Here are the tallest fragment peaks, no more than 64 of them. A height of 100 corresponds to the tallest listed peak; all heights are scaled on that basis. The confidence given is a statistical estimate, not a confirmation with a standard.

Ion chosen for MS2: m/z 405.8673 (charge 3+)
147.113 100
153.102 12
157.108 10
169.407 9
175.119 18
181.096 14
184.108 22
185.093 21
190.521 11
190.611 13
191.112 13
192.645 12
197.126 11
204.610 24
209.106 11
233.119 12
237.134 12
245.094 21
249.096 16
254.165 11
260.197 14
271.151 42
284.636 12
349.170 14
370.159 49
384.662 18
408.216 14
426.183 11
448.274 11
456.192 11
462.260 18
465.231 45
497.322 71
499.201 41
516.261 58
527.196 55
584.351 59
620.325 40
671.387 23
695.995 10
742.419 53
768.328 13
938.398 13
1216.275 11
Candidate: RNHGMGDTSIK - very high
Theoretical neutral mass: 1214.5826 Da; Explained intensity: 33%; Bonds covered: 7 of 10; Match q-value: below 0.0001; Protein's organism: Homo sapiens; Observed mass: 1214.580 Da
Interpreted peaks: 147.113 (y1+) | 260.197 (y2+) | 448.274 (y4+) | 620.325 (y6+) | 271.151 (b2+) | 408.216 (b3+) | 204.610 (b3++) | 465.231 (b4+) | 233.119 (b4++) | 768.328 (b7+) | 384.662 (b7++) | 426.183 (b8-H2O++) | 938.398 (b9-H2O+)

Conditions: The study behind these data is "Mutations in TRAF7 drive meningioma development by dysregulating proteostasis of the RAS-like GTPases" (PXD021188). The origin of the sample is Homo sapiens. Peptides were produced with trypsin as the protease. MS instrument: Q Exactive HF.